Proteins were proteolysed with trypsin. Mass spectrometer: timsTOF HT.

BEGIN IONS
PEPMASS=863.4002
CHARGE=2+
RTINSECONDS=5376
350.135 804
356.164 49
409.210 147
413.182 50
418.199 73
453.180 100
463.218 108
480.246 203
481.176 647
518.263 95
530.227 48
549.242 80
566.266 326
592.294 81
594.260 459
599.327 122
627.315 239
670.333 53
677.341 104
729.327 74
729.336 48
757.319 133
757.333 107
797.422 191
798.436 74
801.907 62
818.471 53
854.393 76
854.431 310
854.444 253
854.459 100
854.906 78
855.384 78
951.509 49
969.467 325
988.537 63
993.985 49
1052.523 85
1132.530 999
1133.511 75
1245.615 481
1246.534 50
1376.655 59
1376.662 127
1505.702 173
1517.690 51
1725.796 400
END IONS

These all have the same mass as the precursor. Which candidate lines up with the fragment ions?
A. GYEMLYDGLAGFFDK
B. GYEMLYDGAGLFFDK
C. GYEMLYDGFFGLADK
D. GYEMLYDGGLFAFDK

The answer is GYEMLYDGGLFAFDK, option D. Matched b and y ions by option: 12 for A, 12 for B, 11 for C and 15 for D.

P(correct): 99%
Assigned peaks:
- 350.135: b3
- 409.210: y3
- 453.180: a4
- 463.218: y4-NH3
- 480.246: y4
- 481.176: b4
- 566.266: a5
- 594.260: b5
- 627.315: y5
- 729.327: a6
- 757.319: b6
- 797.422: y7
- 854.393: prec-H2O^2
- 854.444: y8
- 969.467: y9
- 1132.530: y10
- 1245.615: y11
- 1246.534: b11
- 1376.655: y12
- 1505.702: y13
- 1725.796: prec